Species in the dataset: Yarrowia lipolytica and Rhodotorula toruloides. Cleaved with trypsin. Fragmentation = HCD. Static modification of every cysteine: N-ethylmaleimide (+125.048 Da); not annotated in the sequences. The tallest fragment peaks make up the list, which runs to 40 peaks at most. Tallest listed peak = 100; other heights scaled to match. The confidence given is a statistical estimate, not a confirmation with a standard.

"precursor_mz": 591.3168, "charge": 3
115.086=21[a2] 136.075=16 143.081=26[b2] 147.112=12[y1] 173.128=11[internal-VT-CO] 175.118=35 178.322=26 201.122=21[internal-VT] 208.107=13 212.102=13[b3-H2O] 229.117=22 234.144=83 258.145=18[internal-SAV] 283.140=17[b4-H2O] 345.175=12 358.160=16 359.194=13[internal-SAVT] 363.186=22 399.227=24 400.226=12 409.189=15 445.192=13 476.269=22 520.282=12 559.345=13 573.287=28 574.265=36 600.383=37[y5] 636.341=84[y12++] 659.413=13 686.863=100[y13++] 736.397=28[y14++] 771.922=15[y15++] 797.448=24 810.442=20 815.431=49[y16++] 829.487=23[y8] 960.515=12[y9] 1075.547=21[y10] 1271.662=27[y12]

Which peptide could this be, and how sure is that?
AASAVTPVDMSAAPSLRK
Est. probability: 0.99

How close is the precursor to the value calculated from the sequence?
The computed m/z is 591.3172; the error is therefore -0.7 ppm.

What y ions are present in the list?
y1, y5, y8, y9, y10, y12, y13, y14, y15 and y16.

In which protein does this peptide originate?
BY PROTMAP: gi|647397055|emb|CDR39823.1| RHTO0S04e10198g1_1 [Rhodosporidium toruloides] (FGENESH: predicted gene_1.416, A0A0K3C7T5, Rhodotorula toruloides), residues 48 to 65 (not unique: other genes encoding it, 2).